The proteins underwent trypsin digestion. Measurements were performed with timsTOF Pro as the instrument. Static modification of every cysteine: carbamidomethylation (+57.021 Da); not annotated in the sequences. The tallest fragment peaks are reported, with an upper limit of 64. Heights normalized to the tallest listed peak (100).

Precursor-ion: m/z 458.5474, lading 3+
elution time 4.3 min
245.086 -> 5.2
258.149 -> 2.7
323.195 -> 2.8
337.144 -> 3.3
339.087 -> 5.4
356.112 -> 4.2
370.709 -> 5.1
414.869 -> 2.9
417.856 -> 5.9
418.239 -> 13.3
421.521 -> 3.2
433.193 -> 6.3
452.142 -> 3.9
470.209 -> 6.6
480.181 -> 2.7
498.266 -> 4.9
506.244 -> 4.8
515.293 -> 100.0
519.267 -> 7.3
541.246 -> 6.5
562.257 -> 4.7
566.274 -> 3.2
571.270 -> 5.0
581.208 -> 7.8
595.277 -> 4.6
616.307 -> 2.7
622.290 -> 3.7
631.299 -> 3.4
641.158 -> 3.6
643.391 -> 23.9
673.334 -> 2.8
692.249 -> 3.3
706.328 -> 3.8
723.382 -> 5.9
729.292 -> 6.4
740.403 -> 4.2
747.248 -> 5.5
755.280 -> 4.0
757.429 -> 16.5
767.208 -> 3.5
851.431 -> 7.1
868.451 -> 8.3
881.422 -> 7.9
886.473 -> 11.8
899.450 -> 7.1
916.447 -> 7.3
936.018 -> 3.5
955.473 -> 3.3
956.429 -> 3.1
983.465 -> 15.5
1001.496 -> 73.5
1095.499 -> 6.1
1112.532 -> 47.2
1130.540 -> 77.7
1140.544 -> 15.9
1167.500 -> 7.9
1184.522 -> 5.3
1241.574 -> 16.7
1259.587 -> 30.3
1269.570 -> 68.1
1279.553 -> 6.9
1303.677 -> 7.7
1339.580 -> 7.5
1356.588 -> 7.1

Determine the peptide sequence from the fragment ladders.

The precursor m/z of 458.5474 at charge 3+ translates to a neutral mass of 1372.620 Da.

From the C-terminus, the y series, with water plus one proton (19.018) as its origin:
y 418.239: +399.221 = a gap, not read here
y 515.293: +97.054 = P
y 643.391: +128.098 = K
y 757.429: +114.038 = N
y 886.473: +129.044 = E
y 1001.496: +115.023 = D
y 1130.540: +129.044 = E
y 1259.587: +129.047 = E
Intact peptide (MH+) less the final y ion: 114.04 = N

Together the steps give NEEDENKP[gap 399.221], with each open stretch written as its mass.

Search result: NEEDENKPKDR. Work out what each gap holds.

KDR weighs 399.223, for the gap of 399.221.
Whole peptide: calculated 1372.622 Da, measured 1372.620.

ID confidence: 99%
Peak labels:
515.293  y4
1130.540  y9
1001.496  y8
1112.532  y9-18
1259.587  y10
643.391  y5
1241.574  y10-18
757.429  y6
418.239  y3
886.473  y7
868.451  y7-18
370.709  y6-17^2
498.266  y4-17
740.403  y6-17
356.112  b3-17
258.149  y4^2